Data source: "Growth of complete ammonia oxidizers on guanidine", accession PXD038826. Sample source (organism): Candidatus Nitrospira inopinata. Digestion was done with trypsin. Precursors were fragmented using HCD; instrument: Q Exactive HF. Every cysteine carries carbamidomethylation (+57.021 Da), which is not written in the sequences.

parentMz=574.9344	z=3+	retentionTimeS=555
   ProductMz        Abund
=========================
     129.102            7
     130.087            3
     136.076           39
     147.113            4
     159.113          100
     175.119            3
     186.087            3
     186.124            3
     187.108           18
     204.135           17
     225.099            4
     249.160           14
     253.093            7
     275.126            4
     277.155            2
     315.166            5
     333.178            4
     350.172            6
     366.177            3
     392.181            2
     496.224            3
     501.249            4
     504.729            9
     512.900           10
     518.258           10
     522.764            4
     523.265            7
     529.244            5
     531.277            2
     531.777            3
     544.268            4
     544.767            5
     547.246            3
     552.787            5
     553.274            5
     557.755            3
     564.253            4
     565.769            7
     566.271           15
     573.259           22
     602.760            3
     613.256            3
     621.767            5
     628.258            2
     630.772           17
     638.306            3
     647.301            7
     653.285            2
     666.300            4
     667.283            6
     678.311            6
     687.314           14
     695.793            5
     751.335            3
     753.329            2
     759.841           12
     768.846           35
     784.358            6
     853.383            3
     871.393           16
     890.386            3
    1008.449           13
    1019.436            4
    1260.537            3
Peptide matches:
#1 SVYIDHHSHEGQEGK (0.99)
Chemical formula: C73H107N23O26
Precursor error: +3.3 ppm
Matched intensity: 79%
Backbone bonds with an ion: 12 of 14
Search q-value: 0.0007
Source protein: Chlorite dismutase (cld, A0A0S4KKY5)
Residues: 112-126
Protein's organism: Candidatus Nitrospira
Fragment matches:
a2	159.11
imm. Y	136.08
y13(2+)	768.85
y10(2+)	573.26
b2	187.11
y2	204.14
y11(2+)	630.77
y8	871.39
y12(2+)	687.31
int. YI-CO	249.16
y9	1008.45
y13-H2O(2+)	759.84
y5	518.26
y13(3+)	512.90
y9(2+)	504.73
int. DH	253.09
y6	647.30
y1-H2O	129.10
y7	784.36
y12-H2O(2+)	678.31
b3	350.17
y11-H2O(2+)	621.77
y3-H2O	315.17
int. YIDH	529.24
int. HS	225.10
y3	333.18
int. HH	275.13
y10-H2O(2+)	564.25
y1	147.11
y2-H2O	186.12
y1-NH3	130.09
y11	1260.54
y8-H2O	853.38
int. GQ	186.09
int. IDH	366.18
int. YID	392.18
int. YI	277.16